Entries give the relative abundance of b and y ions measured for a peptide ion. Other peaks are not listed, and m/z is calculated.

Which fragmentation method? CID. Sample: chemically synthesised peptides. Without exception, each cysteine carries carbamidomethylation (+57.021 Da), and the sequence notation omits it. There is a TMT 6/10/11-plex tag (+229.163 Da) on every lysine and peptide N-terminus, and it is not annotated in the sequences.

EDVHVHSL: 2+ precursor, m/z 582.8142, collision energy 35
356.193; 24 (y3)
405.221; 5 (b5^2)
455.261; 4 (y4)
474.240; 100 (b2)
517.267; 46 (b7^2)
592.320; 2 (y5)
691.389; 13 (y6)
710.367; 20 (b4)
809.435; 52 (b5)

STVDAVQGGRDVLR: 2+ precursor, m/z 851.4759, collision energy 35
288.203; 1 (y2)
317.202; 2 (b1)
387.271; 22 (y3)
418.250; 5 (b2)
502.298; 9 (y4)
517.318; 5 (b3)
535.807; 16 (y10^2)
593.320; 2 (y11^2)
600.830; 1 (b10^2)
632.345; 100 (b4)
642.855; 2 (y12^2)
658.399; 12 (y5)
693.378; 4 (y13^2)
703.382; 6 (b5)
707.878; 2 (b12^2)
715.421; 1 (y6)
764.420; 23 (b13^2)
772.442; 12 (y7)
802.451; 10 (b6)
900.501; 4 (y8)
930.509; 7 (b7)
987.531; 2 (b8)
999.569; 2 (y9)
1044.552; 1 (b9)
1070.607; 63 (y10)
1185.633; 2 (y11)
1200.653; 6 (b10)
1315.680; 21 (b11)
1414.749; 1 (b12)
1527.833; 9 (b13)

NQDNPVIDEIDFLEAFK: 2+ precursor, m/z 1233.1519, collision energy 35
376.276; 12 (y1)
472.272; 9 (b2)
523.344; 14 (y2)
587.299; 100 (b3)
594.381; 29 (y3)
701.342; 50 (b4)
723.424; 23 (y4)
798.394; 10 (b5)
836.508; 15 (y5)
897.463; 48 (b6)
983.576; 96 (y6)
1010.547; 45 (b7)
1098.603; 34 (y7)
1125.574; 72 (b8)
1211.687; 25 (y8)
1254.616; 11 (b9)
1340.730; 55 (y9)
1367.700; 11 (b10)
1455.757; 46 (y10)
1482.727; 45 (b11)
1568.841; 18 (y11)
1629.796; 12 (b12)
1667.909; 3 (y12)
1742.880; 8 (b13)
1764.962; 32 (y13)
1871.922; 14 (b14)
1879.005; 58 (y14)
1942.960; 7 (b15)
1994.032; 3 (y15)

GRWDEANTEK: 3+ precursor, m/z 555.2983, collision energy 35
222.150; 4 (b2^2)
287.192; 1 (b1)
303.687; 1 (y3^2)
315.190; 1 (b3^2)
372.703; 100 (b4^2)
376.276; 22 (y1)
437.224; 19 (b5^2)
443.293; 3 (b2)
460.748; 2 (y6^2)
472.743; 7 (b6^2)
505.318; 17 (y2)
518.261; 3 (y7^2)
529.764; 17 (b7^2)
580.288; 5 (b8^2)
606.366; 16 (y3)
611.301; 2 (y8^2)
629.372; 1 (b3)
644.810; 14 (b9^2)
720.409; 9 (y4)
744.399; 9 (b4)
791.446; 12 (y5)
873.442; 1 (b5)
920.489; 23 (y6)
944.479; 2 (b6)
1035.516; 1 (y7)
1058.522; 1 (b7)

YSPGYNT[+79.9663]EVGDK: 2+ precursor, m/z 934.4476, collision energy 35
376.276; 100 (y1)
393.234; 34 (b1)
479.228; 4 (y6^2)
480.266; 62 (b2)
491.303; 6 (y2)
548.324; 37 (y3)
577.318; 14 (b3)
634.340; 7 (b4)
646.292; 8 (y9^2)
647.393; 39 (y4)
694.818; 7 (y10^2)
738.334; 6 (y11^2)
776.435; 77 (y5)
797.403; 17 (b5)
911.446; 41 (b6)
957.449; 22 (y6)
1071.492; 10 (y7)
1092.460; 3 (b7)
1221.503; 7 (b8)
1234.555; 6 (y8)
1291.577; 49 (y9)
1320.571; 19 (b9)
1377.593; 17 (b10)
1388.630; 54 (y10)
1475.662; 12 (y11)
1492.620; 48 (b11)

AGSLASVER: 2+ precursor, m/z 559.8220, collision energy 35
175.119; 32 (y1)
301.207; 16 (b1)
304.162; 4 (y2)
358.229; 8 (b2)
403.230; 5 (y3)
445.261; 24 (b3)
490.262; 8 (y4)
629.382; 41 (b5)
674.383; 10 (y6)
716.414; 49 (b6)
761.415; 10 (y7)
815.482; 35 (b7)
818.437; 45 (y8)
944.525; 100 (b8)

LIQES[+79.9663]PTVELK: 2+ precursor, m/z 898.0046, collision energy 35
343.254; 14 (b1)
376.276; 40 (y1)
456.338; 17 (b2)
458.289; 2 (y6^2)
489.360; 27 (y2)
541.788; 2 (y7^2)
584.397; 19 (b3)
618.402; 35 (y3)
713.440; 29 (b4)
717.471; 10 (y4)
726.881; 5 (y10^2)
818.518; 18 (y5)
880.438; 32 (b5)
915.571; 100 (y6)
977.491; 3 (b6)
1078.538; 2 (b7)
1082.570; 9 (y7)
1177.607; 5 (b8)
1211.612; 1 (y8)
1306.649; 9 (b9)
1339.671; 2 (y9)
1419.733; 14 (b10)
1452.755; 7 (y10)

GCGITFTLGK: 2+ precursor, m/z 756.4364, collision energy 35
287.192; 9 (b1)
376.276; 21 (y1)
433.297; 68 (y2)
447.222; 20 (b2)
448.276; 3 (y6^2)
504.244; 33 (b3)
546.381; 44 (y3)
617.328; 71 (b4)
647.429; 66 (y4)
718.376; 45 (b5)
794.497; 49 (y5)
865.444; 34 (b6)
895.545; 100 (y6)
966.492; 41 (b7)
1008.629; 11 (y7)
1065.651; 27 (y8)
1079.576; 35 (b8)
1136.597; 22 (b9)
1225.681; 16 (y9)

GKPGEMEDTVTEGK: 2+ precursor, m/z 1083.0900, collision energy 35
376.276; 6 (y1)
433.297; 39 (y2)
562.340; 13 (y3)
594.328; 2 (b7^2)
644.450; 70 (b2)
651.842; 10 (b8^2)
663.387; 28 (y4)
702.366; 5 (b9^2)
741.502; 1 (b3)
751.900; 4 (b10^2)
762.456; 8 (y5)
798.524; 5 (b4)
802.424; 3 (b11^2)
863.504; 100 (y6)
866.945; 6 (b12^2)
895.456; 2 (b13^2)
927.566; 27 (b5)
939.998; 17 (y13^2)
978.531; 21 (y7)
1058.607; 7 (b6)
1107.573; 6 (y8)
1187.649; 18 (b7)
1238.614; 24 (y9)
1302.676; 96 (b8)
1367.656; 4 (y10)
1403.724; 7 (b9)
1424.678; 5 (y11)
1502.792; 16 (b10)
1521.730; 86 (y12)
1603.840; 4 (b11)
1732.883; 21 (b12)
1789.904; 4 (b13)
1878.988; 2 (y13)

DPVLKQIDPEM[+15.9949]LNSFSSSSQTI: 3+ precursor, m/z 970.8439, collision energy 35
345.197; 14 (b1)
506.334; 9 (b5^2)
570.363; 9 (b6^2)
626.905; 32 (b7^2)
684.419; 77 (b8^2)
709.336; 9 (y7)
732.945; 9 (b9^2)
797.466; 14 (b10^2)
856.405; 5 (y8)
870.984; 9 (b11^2)
927.526; 100 (b12^2)
943.437; 18 (y9)
984.547; 18 (b13^2)
1028.063; 18 (b14^2)
1101.598; 50 (b15^2)
1145.114; 18 (b16^2)
1185.607; 9 (y19^2)
1188.630; 18 (b17^2)
1232.146; 9 (b18^2)
1275.662; 14 (b19^2)
1283.667; 9 (y21^2)
1339.691; 23 (b20^2)
1543.694; 5 (y14)

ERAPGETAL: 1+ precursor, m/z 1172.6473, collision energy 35
359.213; 5 (b1)
515.314; 37 (b2)
586.351; 24 (b3)
587.304; 16 (y6)
658.341; 5 (y7)
683.404; 2 (b4)
740.425; 17 (b5)
814.442; 91 (y8)
869.468; 100 (b6)
970.516; 8 (b7)
1041.553; 23 (b8)

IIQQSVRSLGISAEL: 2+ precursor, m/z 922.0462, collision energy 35
343.254; 12 (b1)
456.338; 10 (b2)
527.832; 6 (b7^2)
571.348; 5 (b8^2)
584.397; 8 (b3)
627.890; 6 (b9^2)
656.401; 24 (b10^2)
712.456; 27 (b4)
750.923; 2 (y14^2)
756.459; 27 (b12^2)
789.435; 2 (y8)
791.978; 19 (b13^2)
799.488; 6 (b5)
856.499; 100 (b14^2)
898.556; 7 (b6)
945.536; 5 (y9)
1044.605; 3 (y10)
1054.657; 5 (b7)
1131.637; 8 (y11)
1141.689; 2 (b8)
1254.773; 5 (b9)
1259.695; 5 (y12)
1311.795; 3 (b10)
1387.754; 9 (y13)
1424.879; 5 (b11)
1500.838; 15 (y14)
1511.911; 1 (b12)

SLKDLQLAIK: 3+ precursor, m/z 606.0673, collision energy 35
317.202; 2 (b1)
376.276; 18 (y1)
394.276; 4 (b3^2)
430.286; 2 (b2)
451.789; 100 (b4^2)
489.360; 20 (y2)
508.331; 24 (b5^2)
560.397; 26 (y3)
572.361; 45 (b6^2)
628.903; 23 (b7^2)
664.421; 41 (b8^2)
673.481; 19 (y4)
693.958; 2 (y8^2)
720.963; 15 (b9^2)
750.500; 6 (y9^2)
801.540; 7 (y5)
902.571; 2 (b4)
914.624; 28 (y6)
1015.655; 2 (b5)
1029.651; 1 (y7)
1143.714; 1 (b6)

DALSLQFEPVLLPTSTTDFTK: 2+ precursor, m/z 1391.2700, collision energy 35
416.234; 16 (b2)
477.323; 5 (y2)
529.318; 16 (b3)
616.350; 21 (b4)
624.392; 7 (y3)
729.434; 38 (b5)
739.419; 5 (y4)
840.466; 5 (y5)
857.493; 7 (b6)
1004.561; 2 (b7)
1027.056; 7 (y16^2)
1028.546; 7 (y7)
1129.594; 2 (y8)
1133.604; 18 (b8)
1226.647; 100 (y9)
1329.725; 5 (b10)
1339.731; 34 (y10)
1442.809; 7 (b11)
1452.815; 16 (y11)
1551.883; 2 (y12)
1555.893; 11 (b12)
1648.936; 89 (y13)
1777.979; 14 (y14)
1925.047; 7 (y15)